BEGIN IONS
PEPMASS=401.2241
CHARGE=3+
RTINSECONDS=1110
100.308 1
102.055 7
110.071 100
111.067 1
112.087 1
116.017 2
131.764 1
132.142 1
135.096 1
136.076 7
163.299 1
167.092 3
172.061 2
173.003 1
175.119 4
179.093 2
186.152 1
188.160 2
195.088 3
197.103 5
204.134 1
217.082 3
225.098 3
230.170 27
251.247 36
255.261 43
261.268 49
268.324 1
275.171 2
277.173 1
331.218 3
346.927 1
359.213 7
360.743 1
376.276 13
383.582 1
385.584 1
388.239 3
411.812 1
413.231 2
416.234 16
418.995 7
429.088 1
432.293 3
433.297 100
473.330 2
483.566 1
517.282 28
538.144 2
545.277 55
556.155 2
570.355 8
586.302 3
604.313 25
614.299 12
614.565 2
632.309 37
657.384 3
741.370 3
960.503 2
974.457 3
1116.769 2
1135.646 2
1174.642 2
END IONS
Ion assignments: 376.276 is y1 | 433.297 is y2 | 570.355 is y3 | 657.384 is y4 | 359.213 is b1 | 416.234 is b2 | 545.277 is b3 | 632.309 is b4 | 614.299 is b4-H2O | 331.218 is a1 | 388.239 is a2 | 517.282 is a3 | 604.313 is a4 | 167.092 is int HG-CO | 195.088 is int HG | 197.103 is int SH-CO | 217.082 is int ES | 225.098 is int SH | 102.055 is imm E | 110.071 is imm H | 230.170 is whole tag
Shortlist:
#1 (tmt)-EGESHGK(tmt) | 99%
Modified residues: a TMT 6/10/11-plex tag on the N-terminus and a TMT 6/10/11-plex tag on K7
Elemental formula: C45[13C]8H86N12[15N]2O17
Theoretical neutral mass: 1200.6504 Da
Protein's organism: Mytilus galloprovincialis
Precursor neutral mass: 1200.650 Da

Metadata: Sample organism: Mytilus galloprovincialis. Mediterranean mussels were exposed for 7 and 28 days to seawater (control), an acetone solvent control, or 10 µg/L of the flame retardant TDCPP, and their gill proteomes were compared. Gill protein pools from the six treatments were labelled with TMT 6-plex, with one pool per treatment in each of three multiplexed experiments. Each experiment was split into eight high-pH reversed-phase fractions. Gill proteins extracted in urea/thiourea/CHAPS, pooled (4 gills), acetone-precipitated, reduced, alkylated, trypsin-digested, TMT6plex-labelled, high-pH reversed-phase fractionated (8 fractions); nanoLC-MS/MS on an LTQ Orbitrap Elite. Recorded for this sample: run type: fraction series; material: gills; mixed conditions: control, solvent control (acetone) and TDCPP 10 µg/L at 7 and 28 days; extract: high pH reversed-phase peptide fraction; fraction: fraction 1. Proteins were digested with trypsin. MS used: LTQ Orbitrap Elite.